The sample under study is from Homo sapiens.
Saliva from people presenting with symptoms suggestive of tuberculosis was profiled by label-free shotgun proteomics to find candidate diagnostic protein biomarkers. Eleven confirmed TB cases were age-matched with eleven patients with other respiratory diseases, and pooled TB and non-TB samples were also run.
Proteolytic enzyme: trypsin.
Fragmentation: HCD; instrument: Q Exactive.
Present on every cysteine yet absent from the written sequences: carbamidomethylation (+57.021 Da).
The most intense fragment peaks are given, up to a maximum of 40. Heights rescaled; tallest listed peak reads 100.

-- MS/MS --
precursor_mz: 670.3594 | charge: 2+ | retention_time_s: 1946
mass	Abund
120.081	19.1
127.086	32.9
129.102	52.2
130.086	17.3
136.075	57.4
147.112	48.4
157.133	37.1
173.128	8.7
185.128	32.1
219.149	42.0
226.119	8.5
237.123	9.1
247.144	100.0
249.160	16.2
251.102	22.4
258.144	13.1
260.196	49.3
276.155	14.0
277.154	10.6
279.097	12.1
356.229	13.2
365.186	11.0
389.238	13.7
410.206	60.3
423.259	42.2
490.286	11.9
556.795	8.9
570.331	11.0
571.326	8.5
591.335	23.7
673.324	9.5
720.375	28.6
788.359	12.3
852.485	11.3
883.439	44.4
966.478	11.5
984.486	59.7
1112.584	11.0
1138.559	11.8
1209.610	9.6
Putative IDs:
1) LAK[Carbamyl]TYETTLEK - medium
2) [Carbamyl]-LAKTYETTLEK - very low
Taxon: Homo sapiens
Annotated peaks for the first candidate:
ion	m/z
y1+	147.112
y2+	276.155
y3+	389.238
y4+	490.286
y5+	591.335
y6+	720.375
y7+	883.439
y8+	984.486
b2+	185.128
b3+	356.229
y1-H2O+	129.102
y1-NH3+	130.086
y2-H2O+	258.144
y8-H2O+	966.478
y9-NH3+	1138.559
a2+	157.133
immonium Y	136.075